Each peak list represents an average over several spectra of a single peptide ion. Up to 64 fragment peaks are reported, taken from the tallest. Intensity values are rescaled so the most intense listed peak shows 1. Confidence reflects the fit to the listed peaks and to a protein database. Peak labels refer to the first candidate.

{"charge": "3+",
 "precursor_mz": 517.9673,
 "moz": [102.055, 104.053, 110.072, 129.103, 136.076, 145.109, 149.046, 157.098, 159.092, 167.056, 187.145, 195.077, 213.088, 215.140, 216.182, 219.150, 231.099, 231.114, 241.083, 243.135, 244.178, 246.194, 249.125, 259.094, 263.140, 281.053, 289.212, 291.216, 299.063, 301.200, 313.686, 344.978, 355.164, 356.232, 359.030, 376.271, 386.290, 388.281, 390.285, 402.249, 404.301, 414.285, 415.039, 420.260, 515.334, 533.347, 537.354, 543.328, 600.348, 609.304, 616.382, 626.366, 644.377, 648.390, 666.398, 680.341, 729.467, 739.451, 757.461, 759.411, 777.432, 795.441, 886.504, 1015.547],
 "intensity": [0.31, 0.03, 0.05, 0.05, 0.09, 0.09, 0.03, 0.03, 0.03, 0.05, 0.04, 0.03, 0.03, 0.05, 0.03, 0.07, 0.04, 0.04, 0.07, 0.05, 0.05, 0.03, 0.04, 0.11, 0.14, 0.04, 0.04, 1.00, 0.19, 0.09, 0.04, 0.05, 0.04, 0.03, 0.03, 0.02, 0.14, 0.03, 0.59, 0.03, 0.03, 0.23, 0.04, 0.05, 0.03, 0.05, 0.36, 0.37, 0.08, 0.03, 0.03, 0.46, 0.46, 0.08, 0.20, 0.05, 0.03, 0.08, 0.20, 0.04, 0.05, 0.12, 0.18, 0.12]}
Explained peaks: 291.216 is y1 +K(+144.10), 390.285 is y2 +V, 537.354 is y3 +F, 666.398 is y4 +E, 795.441 is y5 +E, 244.178 is b1 +(+144.10)-V, 301.200 is b2 +G, 414.285 is b3 +I, 543.328 is b4 +E, 644.377 is b5 +T, 757.461 is b6 +L, 886.504 is b7 +E, 1015.547 is b8 +E, 648.390 is y4-H2O, 777.432 is y5-H2O, 739.451 is b6-H2O, 216.182 is a1, 386.290 is a3, 515.334 is a4, 616.382 is a5, 729.467 is a6, 187.145 is internal TL-CO, 213.088 is internal ET-H2O, 215.140 is internal TL, 231.099 is internal ET, 241.083 is internal EE-H2O, 243.135 is internal IE, 259.094 is internal EE, 102.055 is imm E, 145.109 is tag ion
Assignment: (+144.10)-VGIETLEEFVK(+144.10) (prob. 99%)
Mods: an iTRAQ 4-plex tag on the N-terminus and an iTRAQ 4-plex tag on K11; Formula: C66[13C]6H118N14[15N]2O21; Backbone bonds with an ion: 10 of 10; Residues whose order the peaks leave open: none

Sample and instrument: Origin (species): Plasmodium falciparum. These are HCD spectra.